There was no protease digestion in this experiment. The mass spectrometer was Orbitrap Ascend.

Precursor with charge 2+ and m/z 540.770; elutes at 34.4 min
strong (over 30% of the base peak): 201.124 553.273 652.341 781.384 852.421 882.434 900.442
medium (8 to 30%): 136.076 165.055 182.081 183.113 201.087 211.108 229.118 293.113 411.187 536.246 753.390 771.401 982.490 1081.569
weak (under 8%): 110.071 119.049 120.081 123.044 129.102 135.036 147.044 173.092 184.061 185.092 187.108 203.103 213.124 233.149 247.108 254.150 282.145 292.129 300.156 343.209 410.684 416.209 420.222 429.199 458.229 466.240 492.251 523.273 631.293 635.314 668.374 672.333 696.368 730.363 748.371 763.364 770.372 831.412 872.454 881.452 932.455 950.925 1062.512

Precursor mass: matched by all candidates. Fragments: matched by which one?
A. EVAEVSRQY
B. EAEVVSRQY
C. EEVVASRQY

Best fit: A

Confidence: 99%
What each peak is: 182.081 -> y(1) +Y | 466.240 -> y(3) +RQ | 553.273 -> y(4) +S | 652.341 -> y(5) +V | 781.384 -> y(6) +E | 852.421 -> y(7) +A | 229.118 -> b(2) +EV | 300.156 -> b(3) +A | 429.199 -> b(4) +E | 771.401 -> b(7) +VSR | 292.129 -> y(2)-H2O | 293.113 -> y(2)-NH3 | 536.246 -> y(4)-NH3 | 635.314 -> y(5)-NH3 | 211.108 -> b(2)-H2O | 282.145 -> b(3)-H2O | 411.187 -> b(4)-H2O | 753.390 -> b(7)-H2O | 881.452 -> b(8)-H2O | 882.434 -> b(8)-NH3 | 201.124 -> a(2) | 173.092 -> internal-AE-CO | 187.108 -> internal-VS | 201.087 -> internal-AE | 343.209 -> internal-VSR | 136.076 -> imm(Y)